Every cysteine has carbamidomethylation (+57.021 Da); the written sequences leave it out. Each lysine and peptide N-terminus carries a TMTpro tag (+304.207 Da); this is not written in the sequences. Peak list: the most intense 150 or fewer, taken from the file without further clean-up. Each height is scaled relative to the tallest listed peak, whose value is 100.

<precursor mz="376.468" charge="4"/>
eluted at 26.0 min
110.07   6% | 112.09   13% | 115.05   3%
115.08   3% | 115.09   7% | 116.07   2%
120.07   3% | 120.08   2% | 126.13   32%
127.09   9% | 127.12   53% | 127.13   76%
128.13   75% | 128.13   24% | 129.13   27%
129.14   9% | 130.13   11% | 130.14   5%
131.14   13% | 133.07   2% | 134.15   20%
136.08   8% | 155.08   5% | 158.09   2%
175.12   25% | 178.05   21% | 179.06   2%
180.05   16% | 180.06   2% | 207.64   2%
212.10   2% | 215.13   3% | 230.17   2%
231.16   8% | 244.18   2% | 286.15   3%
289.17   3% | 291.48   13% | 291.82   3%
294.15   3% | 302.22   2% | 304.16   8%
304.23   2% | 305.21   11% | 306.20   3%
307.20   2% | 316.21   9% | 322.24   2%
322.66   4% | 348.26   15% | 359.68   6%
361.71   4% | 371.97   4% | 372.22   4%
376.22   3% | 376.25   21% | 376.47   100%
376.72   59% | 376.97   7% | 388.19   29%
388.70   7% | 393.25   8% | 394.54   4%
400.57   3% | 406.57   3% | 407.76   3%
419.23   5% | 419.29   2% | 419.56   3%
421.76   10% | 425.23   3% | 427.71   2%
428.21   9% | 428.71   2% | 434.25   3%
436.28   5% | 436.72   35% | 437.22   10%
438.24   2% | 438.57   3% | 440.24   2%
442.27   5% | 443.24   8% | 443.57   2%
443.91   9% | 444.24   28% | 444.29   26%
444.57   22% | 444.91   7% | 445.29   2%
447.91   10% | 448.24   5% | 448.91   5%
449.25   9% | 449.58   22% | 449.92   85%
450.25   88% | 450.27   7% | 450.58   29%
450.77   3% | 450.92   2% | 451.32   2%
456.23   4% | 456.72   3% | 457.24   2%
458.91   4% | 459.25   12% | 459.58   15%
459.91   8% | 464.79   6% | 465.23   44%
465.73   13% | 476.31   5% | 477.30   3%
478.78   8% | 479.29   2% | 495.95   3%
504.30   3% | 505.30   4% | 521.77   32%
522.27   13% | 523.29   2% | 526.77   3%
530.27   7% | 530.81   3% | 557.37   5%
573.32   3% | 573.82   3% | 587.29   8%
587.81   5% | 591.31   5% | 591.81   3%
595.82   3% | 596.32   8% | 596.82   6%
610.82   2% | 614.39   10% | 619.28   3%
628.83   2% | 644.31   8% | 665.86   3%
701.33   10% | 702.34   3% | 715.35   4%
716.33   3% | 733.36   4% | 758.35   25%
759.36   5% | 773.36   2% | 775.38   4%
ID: RLGPGGGGSRER (near certain, 99%)
Calculated mass: 1501.8398 Da
Share of listed intensity explained: 59%
Bond coverage: 10 of 11
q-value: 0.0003
Precursor neutral mass: 1501.843 Da
Order not shown by the fragments: S9-R10
Annotated peaks: 112.09 is R-NH3 immonium; 126.13 is reporter; 127.12 is reporter; 127.13 is reporter; 128.13 is reporter; 128.13 is reporter; 129.13 is reporter; 129.14 is reporter; 130.13 is reporter; 130.14 is reporter; 131.14 is reporter; 134.15 is reporter; 158.09 is y1-NH3; 175.12 is y1; 212.10 is int. GPG; 231.16 is b1 2+; 286.15 is y2-H2O; 291.48 is y9 3+; 291.82 is y9 3+ isotope; 294.15 is y5-NH3 2+; 304.16 is y2; 305.21 is whole tag; 316.21 is b3 2+; 322.66 is y6-NH3 2+; 359.68 is y7 2+; 371.97 is parent-H2O 4+; 372.22 is parent-H2O 4+ isotope; 376.47 is parent 4+; 376.72 is parent 4+ isotope; 376.97 is parent 4+ 2nd isotope; 388.19 is y8 2+; 388.70 is y8 2+ isotope; 393.25 is b5 2+; 400.57 is b10 3+; 421.76 is b6 2+; 427.71 is y9-H2O 2+; 428.21 is y9-NH3 2+; 428.71 is y9-NH3 2+ isotope; 436.72 is y9 2+; 437.22 is y9 2+ isotope; 443.24 is y3-NH3; 450.27 is b7 2+; 450.77 is b7 2+ isotope; 456.23 is y10-H2O 2+; 456.72 is y10-NH3 2+; 465.23 is y10 2+; 465.73 is y10 2+ isotope; 478.78 is b8 2+; 479.29 is b8 2+ isotope; 521.77 is y11 2+; 522.27 is y11 2+ isotope; 530.27 is y4-NH3; 557.37 is b2-NH3; 587.29 is y5-NH3; 614.39 is b3-NH3; 644.31 is y6-NH3; 701.33 is y7-NH3; 702.34 is y7-NH3 isotope; 758.35 is y8-NH3; 759.36 is y8-NH3 isotope; 775.38 is y8

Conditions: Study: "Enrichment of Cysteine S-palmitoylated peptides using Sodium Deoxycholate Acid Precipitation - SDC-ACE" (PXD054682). Organisms in this study: Acyrthosiphon pisum and Mus musculus. Recorded for this sample: material: tissue membrane protein fraction (pooled TMT mix of six tissues); tmt channels: kidney, heart, brain, liver, brown adipose tissue, white adipose tissue (2 replicates each), tissue mixture; extract: SDC-ACE enriched de-palmitoylated peptides; method: TMTpro labelling, high pH RP fractionation, Orbitrap Exploris 480, HCD; fraction: high pH fraction 05. Proteolysis was carried out with trypsin. Fragmentation used: HCD.